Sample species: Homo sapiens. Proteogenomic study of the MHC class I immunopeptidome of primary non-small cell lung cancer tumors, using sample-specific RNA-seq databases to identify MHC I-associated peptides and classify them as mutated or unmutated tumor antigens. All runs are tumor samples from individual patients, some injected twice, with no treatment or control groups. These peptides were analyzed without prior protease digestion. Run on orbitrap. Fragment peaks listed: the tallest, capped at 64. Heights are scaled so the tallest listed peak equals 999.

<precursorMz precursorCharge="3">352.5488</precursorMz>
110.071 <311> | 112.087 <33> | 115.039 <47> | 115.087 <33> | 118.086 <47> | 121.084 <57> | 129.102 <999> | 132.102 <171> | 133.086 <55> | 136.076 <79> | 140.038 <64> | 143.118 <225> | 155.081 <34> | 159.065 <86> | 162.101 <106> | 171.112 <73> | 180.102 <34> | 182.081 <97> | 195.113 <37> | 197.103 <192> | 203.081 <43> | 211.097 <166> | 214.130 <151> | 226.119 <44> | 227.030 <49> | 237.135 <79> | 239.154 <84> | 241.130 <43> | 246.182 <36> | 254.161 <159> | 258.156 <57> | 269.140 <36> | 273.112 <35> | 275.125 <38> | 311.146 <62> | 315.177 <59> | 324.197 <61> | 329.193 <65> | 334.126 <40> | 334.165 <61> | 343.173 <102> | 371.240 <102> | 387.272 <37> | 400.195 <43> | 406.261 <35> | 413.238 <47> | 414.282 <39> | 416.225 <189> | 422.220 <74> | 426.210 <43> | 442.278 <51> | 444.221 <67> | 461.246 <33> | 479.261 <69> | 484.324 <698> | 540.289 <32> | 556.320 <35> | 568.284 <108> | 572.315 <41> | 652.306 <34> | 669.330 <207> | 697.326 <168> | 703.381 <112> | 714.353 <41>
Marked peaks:
mz,ion
484.32,y4
197.10,b2-NH3
416.23,a4
214.13,b2
444.22,b4
315.18,b3
118.09,y1
426.21,b4-H2O
572.32,b5
112.09,R-NH3 immonium
Candidates:
1) GRTEKRLPV (0.90)
2) GRTEKLRPV (0.05)
Modified residues: none
Monoisotopic mass: 1054.6247 Da
Error: -0.1 ppm
Species: Homo sapiens
Stretches of unproven order: G1-R2, R6-P8